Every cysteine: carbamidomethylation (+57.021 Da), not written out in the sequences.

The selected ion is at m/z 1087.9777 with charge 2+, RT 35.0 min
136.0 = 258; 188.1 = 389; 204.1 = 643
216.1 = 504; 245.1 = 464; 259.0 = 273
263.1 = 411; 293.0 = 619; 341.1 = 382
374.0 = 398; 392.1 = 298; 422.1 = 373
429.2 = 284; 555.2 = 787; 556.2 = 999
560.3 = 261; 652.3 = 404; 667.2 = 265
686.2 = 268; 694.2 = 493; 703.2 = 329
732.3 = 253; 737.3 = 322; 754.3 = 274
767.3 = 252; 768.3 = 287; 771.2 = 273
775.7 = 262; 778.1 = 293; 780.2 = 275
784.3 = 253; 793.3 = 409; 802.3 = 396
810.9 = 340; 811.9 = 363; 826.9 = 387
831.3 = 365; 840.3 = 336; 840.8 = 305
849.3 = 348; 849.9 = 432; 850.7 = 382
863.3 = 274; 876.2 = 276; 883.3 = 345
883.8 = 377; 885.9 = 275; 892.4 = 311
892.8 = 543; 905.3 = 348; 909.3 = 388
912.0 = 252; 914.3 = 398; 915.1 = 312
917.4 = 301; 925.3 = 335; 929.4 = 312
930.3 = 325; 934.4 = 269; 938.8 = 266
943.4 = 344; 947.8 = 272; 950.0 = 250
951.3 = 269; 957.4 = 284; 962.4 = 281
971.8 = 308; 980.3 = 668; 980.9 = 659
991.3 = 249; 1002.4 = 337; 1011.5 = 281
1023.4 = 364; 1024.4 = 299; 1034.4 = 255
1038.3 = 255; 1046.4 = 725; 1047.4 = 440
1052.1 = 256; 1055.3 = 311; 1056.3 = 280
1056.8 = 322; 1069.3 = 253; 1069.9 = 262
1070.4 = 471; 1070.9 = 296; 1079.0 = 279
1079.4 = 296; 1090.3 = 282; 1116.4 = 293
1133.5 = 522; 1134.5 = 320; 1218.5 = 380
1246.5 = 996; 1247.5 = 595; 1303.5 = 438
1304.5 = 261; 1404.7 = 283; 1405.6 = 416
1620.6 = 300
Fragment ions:
y2+	263.1
y3+	392.1
y4+	555.2
y6+	771.2
y8+	929.4
y17++	980.3
b2+	216.1
b5+	556.2
b7+	754.3
b8+	917.4
b9+	1046.4
b10+	1133.5
b11+	1246.5
b12+	1303.5
b13+	1404.7
b15+	1620.6
y5-NH3+	667.2
b7-NH3+	737.3
b10-NH3+	1116.4
a2+	188.1
precursor-H2O++	1079.0
immonium Y	136.0
b9+ isotope	1047.4
b10+ isotope	1134.5
b11+ isotope	1247.5
b12+ isotope	1304.5
Possible identities:
- NTPSRPTYESLGTSEYEED - 99%
Monoisotopic mass: 2173.9288 Da | Measured neutral mass: 2173.941 Da | Order taken from the database: N1-T2, P3-R5, P6-T7, S14-E15, E18-D19

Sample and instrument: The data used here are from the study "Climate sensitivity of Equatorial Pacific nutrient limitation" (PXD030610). Recorded for this sample: organism: marine plankton community; material: filtered near-surface seawater particles. Protein cleavage by trypsin. Run on Orbitrap Fusion. Fragment masses are of low resolution, good to about 0.5 m/z.